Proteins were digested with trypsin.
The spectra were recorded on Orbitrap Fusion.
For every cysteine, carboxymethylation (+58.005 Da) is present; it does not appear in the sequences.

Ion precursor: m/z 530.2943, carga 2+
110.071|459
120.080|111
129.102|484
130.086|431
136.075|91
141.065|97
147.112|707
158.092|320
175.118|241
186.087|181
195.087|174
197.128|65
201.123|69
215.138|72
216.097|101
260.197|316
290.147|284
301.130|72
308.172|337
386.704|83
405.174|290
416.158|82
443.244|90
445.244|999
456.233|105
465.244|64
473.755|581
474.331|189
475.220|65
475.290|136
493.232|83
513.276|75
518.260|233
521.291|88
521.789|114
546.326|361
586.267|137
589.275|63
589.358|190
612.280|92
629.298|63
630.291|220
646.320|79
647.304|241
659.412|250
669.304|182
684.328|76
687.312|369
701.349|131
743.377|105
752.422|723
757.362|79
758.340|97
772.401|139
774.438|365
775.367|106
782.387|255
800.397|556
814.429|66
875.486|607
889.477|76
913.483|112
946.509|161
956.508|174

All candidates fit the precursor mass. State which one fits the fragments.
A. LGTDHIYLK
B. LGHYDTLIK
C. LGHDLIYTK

Pick B, LGHYDTLIK. The counts of b and y ions that match are 8 for A, 14 for B and 8 for C.

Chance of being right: 99%
Peak identities: 110.071 [immonium H], 129.102 [y1-H2O], 130.086 [y1-NH3], 136.075 [immonium Y], 147.112 [y1], 195.087 [internal GH], 197.128 [internal TL-H2O], 215.138 [internal TL], 260.197 [y2], 301.130 [internal HY], 308.172 [b3], 416.158 [internal HYD], 445.244 [y7²⁺], 465.244 [y8-NH3²⁺], 473.755 [y8²⁺], 474.331 [y4], 493.232 [internal YDTL], 521.291 [precursor-H2O²⁺], 521.789 [precursor-NH3²⁺], 586.267 [b5], 589.358 [y5], 669.304 [b6-H2O], 687.312 [b6], 752.422 [y6], 772.401 [a7], 782.387 [b7-H2O], 800.397 [b7], 889.477 [y7], 913.483 [b8], 946.509 [y8]